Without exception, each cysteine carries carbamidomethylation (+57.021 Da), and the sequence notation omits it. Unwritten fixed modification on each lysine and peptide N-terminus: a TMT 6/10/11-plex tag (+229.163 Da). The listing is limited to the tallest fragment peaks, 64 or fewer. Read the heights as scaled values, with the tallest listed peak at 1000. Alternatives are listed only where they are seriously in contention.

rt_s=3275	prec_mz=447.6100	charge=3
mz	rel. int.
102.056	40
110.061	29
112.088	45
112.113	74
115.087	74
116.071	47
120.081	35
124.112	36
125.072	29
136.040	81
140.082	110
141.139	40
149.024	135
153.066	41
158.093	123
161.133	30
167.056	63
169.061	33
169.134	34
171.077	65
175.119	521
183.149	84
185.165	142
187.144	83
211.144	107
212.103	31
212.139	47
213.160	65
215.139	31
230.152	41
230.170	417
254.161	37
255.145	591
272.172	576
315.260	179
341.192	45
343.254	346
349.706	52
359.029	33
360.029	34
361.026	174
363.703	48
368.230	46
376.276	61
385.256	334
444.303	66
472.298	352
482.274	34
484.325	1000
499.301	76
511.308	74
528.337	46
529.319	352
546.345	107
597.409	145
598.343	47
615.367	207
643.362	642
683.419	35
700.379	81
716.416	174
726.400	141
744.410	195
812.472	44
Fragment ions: 175.119: y1, 272.172: y2, 385.256: y3, 484.325: y4, 597.409: y5, 343.254: b1, 472.298: b2, 529.319: b3, 643.362: b4, 744.410: b5, 158.093: y1-NH3, 254.161: y2-H2O, 255.145: y2-NH3, 368.230: y3-NH3, 511.308: b3-H2O, 726.400: b5-H2O, 315.260: a1, 444.303: a2, 615.367: a4, 716.416: a5, 183.149: int IP-CO, 185.165: int LV-CO, 187.144: int TL-CO, 211.144: int IP, 213.160: int LV, 215.139: int TL, 102.056: imm. E, 112.088: imm. R-NH3, 230.170: cleaved tag
Ranked matches: {"IEGNTLVIPR": "99%"}
Mods: only the fixed ones
Formula: C57[13C]4H106N15[15N]O17
Theoretical neutral mass: 1339.8026 Da
Error: +4.1 ppm
Intensity explained: 78%
Backbone bonds with an ion: 9 of 9
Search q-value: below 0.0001
From protein: Basement membrane-specific heparan sulfate proteoglycan core protein (Hspg2, Q05793)
Organism: Mus musculus
Order not fixed by the main ion series: none

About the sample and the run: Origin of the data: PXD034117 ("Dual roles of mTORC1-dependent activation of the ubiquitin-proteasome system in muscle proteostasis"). The biological material was derived from Mus musculus. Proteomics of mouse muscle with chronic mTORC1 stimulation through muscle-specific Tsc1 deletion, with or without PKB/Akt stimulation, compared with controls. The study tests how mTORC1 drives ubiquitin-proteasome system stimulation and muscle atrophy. Conditions of this sample: material: skeletal muscle. Proteins were cut into peptides with trypsin. Spectra from Q Exactive HF.